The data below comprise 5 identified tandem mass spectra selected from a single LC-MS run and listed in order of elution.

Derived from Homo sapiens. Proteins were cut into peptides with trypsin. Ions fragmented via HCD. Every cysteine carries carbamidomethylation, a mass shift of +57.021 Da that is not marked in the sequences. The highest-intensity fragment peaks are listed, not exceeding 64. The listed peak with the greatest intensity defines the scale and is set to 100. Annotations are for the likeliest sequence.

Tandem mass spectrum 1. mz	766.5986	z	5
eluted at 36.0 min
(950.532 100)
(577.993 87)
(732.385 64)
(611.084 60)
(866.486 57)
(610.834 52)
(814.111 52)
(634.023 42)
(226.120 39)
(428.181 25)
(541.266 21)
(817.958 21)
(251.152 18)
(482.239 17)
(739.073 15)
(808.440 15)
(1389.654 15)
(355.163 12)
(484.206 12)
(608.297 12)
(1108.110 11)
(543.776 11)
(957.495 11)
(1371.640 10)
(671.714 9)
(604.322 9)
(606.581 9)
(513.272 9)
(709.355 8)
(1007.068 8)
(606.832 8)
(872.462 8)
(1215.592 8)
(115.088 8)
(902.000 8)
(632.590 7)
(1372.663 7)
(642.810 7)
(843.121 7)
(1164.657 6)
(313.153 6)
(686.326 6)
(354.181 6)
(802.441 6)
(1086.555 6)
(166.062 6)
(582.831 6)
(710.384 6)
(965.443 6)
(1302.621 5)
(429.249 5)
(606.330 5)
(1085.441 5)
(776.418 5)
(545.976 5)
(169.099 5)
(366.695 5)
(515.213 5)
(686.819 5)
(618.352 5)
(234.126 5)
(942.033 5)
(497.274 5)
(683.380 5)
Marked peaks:
- 169.099: internal-PA
- 226.120: internal-PQ
- 251.152: b2
- 313.153: internal-SPQ
- 354.181: internal-PQQ
- 355.163: internal-PQE
- 366.695: b6²⁺
- 428.181: internal-PQSD
- 429.249: y4
- 482.239: internal-PQQQ
- 484.206: internal-PQEE
- 497.274: internal-PPSSK
- 541.266: internal-PQSDI
- 543.776: b9²⁺
- 577.993: y17³⁺
- 582.831: y11²⁺
- 604.322: b5
- 608.297: b10²⁺
- 618.352: y12²⁺
- 634.023: y19³⁺
- 642.810: b11-H2O²⁺
- 671.714: y20³⁺
- 686.326: b12-H2O²⁺
- 686.819: b12-NH3²⁺
- 732.385: b6
- 739.073: y22³⁺
- 814.111: y24³⁺
- 817.958: y16²⁺
- 843.121: y25³⁺
- 866.486: y17²⁺
- 902.000: y18²⁺
- 950.532: y19²⁺
- 957.495: b8
- 1007.068: y20²⁺
- 1108.110: y22²⁺
- 1164.657: y11
- 1215.592: b10
- 1302.621: b11
- 1371.640: b12-H2O
- 1372.663: b26-H2O²⁺
- 1389.654: b12
Assignment: IHPQQQPQEESSPQSDIPAPPSSKAPGRPQLSPGQK, 90%
Mods: none; Chemical formula: C164H262N50O56; Precursor mass error: +9.8 ppm; Neutral mass: 3827.957 Da; Residues whose order the peaks leave open: I1-H2, P3-Q5, P7-Q8, P13-Q14, S15-D16, P21-K24, P26-S32, P33-K36

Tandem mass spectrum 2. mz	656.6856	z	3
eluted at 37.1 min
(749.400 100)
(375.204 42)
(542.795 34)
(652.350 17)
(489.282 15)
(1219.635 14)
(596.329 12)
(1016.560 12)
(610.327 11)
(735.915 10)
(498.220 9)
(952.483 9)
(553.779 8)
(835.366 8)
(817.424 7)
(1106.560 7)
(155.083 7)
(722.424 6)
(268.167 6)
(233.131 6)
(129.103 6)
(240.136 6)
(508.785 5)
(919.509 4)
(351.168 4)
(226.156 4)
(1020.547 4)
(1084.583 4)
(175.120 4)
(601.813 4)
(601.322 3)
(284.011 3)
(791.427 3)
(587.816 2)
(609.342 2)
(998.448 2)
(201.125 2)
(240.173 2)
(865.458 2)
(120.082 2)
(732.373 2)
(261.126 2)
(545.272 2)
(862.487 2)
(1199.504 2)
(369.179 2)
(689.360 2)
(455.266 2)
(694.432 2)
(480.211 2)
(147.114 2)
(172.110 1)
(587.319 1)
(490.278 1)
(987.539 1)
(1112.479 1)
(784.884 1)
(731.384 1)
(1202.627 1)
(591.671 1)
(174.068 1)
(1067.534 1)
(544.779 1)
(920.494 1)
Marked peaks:
- 155.083: internal-PG
- 175.120: y1
- 201.125: internal-TV
- 233.131: internal-PY-CO
- 261.126: internal-PY
- 268.167: internal-PGL
- 375.204: y6²⁺
- 489.282: y4
- 508.785: y9²⁺
- 544.779: b10-H2O²⁺
- 545.272: b10-NH3²⁺
- 553.779: b10²⁺
- 601.322: b11-H2O²⁺
- 601.813: b11-NH3²⁺
- 610.327: b11²⁺
- 652.350: y5
- 731.384: y6-H2O
- 732.373: y6-NH3
- 749.400: y6
- 862.487: y7
- 919.509: y8
- 952.483: b8
- 1016.560: y9
- 1106.560: b10
- 1202.627: b11-NH3
- 1219.635: b11
Assignment: YTVVMKTQ(+0.98)PGLPYSQVR, 90%
Mods: deamidation on Q8; Chemical formula: C89H142N22O26S; Precursor mass error: +8.3 ppm; Neutral mass: 1967.035 Da; Residues whose order the peaks leave open: Y1-Q8, S14-V16

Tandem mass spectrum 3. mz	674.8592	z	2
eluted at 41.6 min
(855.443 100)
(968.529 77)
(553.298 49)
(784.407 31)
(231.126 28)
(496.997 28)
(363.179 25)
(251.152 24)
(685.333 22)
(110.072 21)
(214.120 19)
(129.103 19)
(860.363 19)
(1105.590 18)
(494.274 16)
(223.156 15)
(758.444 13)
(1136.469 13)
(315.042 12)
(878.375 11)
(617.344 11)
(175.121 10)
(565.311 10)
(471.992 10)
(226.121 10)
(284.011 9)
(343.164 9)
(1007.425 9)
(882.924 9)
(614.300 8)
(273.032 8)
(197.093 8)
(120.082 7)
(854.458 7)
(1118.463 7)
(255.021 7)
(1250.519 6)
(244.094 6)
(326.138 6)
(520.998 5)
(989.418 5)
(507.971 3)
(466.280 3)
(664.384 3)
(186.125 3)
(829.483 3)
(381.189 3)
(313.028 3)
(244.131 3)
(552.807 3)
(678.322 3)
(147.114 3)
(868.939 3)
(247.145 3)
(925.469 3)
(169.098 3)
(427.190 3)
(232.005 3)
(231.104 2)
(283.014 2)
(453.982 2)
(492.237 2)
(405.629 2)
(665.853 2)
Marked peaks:
- 110.072: Imm-H
- 120.082: Imm-F
- 175.121: y1
- 223.156: internal-HL-CO
- 226.121: b2-H2O
- 244.131: b2
- 251.152: internal-HL
- 363.179: b3-H2O
- 381.189: b3
- 466.280: a4
- 494.274: b4
- 553.298: y9²⁺
- 565.311: b5
- 614.300: y4
- 617.344: y10²⁺
- 664.384: b6
- 665.853: p-H2O²⁺
- 685.333: y5
- 784.407: y6
- 855.443: y7
- 968.529: y8
- 1105.590: y9
Assignment: DKHLAVAYFQ(+0.98)R, 99%
Mods: deamidation on Q10; Chemical formula: C62H93N17O17; Precursor mass error: +7.6 ppm; Neutral mass: 1347.704 Da; Residues whose order the peaks leave open: Y8-Q10

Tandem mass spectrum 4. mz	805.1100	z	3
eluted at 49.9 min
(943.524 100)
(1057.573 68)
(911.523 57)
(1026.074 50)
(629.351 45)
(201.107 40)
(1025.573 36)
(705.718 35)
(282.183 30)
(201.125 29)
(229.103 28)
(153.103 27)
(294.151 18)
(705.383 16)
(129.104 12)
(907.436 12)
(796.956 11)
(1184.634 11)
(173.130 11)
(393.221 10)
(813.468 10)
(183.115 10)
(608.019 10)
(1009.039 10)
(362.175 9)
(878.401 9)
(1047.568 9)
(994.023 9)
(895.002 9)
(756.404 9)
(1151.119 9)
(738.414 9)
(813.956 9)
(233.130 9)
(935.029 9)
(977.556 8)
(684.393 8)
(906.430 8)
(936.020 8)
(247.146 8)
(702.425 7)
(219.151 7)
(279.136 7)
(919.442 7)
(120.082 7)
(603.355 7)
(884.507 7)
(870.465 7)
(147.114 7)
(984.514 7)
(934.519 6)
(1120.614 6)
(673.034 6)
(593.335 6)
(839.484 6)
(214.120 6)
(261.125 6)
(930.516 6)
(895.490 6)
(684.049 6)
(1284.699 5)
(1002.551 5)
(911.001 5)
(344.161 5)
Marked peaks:
- 129.104: y1-H2O
- 147.114: y1
- 173.130: a2
- 183.115: b2-H2O
- 201.125: b2
- 282.183: b3-H2O
- 294.151: y2
- 344.161: internal-PYT-H2O
- 362.175: internal-PYT
- 393.221: y3
- 593.335: y5
- 603.355: internal-PYTLK
- 702.425: internal-PYTLKV
- 705.383: y17³⁺
- 705.718: y17³⁺ 13C
- 738.414: y18³⁺
- 756.404: y6
- 813.468: y13²⁺
- 884.507: y7
- 895.002: y14²⁺
- 911.001: b15²⁺
- 911.523: y15-CH4SO²⁺
- 934.519: y15-H2O²⁺
- 935.029: y15-H2O²⁺ 13C
- 943.524: y15²⁺
- 1002.551: b9
- 1009.039: y16²⁺
- 1025.573: y17-CH4SO²⁺
- 1026.074: y17-CH4SO²⁺ 13C
- 1047.568: y8
- 1057.573: y17²⁺
- 1184.634: y9
Assignment: LSVPMPYTLKVHYKYTVVM(+15.99)K, 99%
Mods: oxidation on M19; Chemical formula: C114H181N25O28S2; Precursor mass error: +5.5 ppm; Neutral mass: 2412.308 Da; Residues whose order the peaks leave open: L1-S2, T8-L9, K10-V11, T16-V17

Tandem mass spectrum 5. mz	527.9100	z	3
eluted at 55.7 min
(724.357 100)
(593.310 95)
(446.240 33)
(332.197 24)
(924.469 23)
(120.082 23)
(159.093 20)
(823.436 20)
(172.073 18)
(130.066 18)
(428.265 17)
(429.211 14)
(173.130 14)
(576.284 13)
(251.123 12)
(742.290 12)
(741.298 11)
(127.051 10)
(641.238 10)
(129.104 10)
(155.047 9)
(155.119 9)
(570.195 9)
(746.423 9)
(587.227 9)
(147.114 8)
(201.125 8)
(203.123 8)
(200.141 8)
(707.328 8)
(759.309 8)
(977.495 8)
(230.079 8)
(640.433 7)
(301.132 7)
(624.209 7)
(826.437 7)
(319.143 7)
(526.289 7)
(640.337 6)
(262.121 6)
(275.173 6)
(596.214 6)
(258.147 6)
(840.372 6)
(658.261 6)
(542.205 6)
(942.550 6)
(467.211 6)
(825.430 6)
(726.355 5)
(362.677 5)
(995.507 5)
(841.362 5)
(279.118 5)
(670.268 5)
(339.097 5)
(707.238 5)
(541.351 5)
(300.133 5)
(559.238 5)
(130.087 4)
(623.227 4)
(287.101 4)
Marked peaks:
- 120.082: Imm-F
- 129.104: y1-H2O
- 130.087: y1-NH3
- 147.114: y1
- 155.047: b2-NH3
- 159.093: Imm-W
- 172.073: b2
- 173.130: internal-TV-CO
- 201.125: internal-TV
- 230.079: internal-ND
- 251.123: internal-MF-CO
- 258.147: y2-NH3
- 262.121: internal-FN
- 275.173: y2
- 279.118: internal-MF
- 287.101: b3
- 300.133: internal-NGQ
- 301.132: internal-NW
- 319.143: internal-FNG
- 332.197: y3
- 362.677: y6²⁺
- 429.211: y4-NH3
- 446.240: y4
- 570.195: b5-NH3
- 576.284: y5-NH3
- 587.227: b5
- 593.310: y5
- 641.238: b6-NH3
- 658.261: b6
- 707.328: y6-NH3
- 724.357: y6
- 741.298: b7-H2O
- 742.290: b7-NH3
- 759.309: b7
- 840.372: b8-H2O
- 841.362: b8-NH3
- 924.469: y8
- 977.495: y9-H2O
- 995.507: y9
Assignment: GNDNWATVMFNGQK, 90%
Mods: none; Chemical formula: C68H100N20O22S; Precursor mass error: +2.5 ppm; Neutral mass: 1580.708 Da; Residues whose order the peaks leave open: G1-N2, N4-W5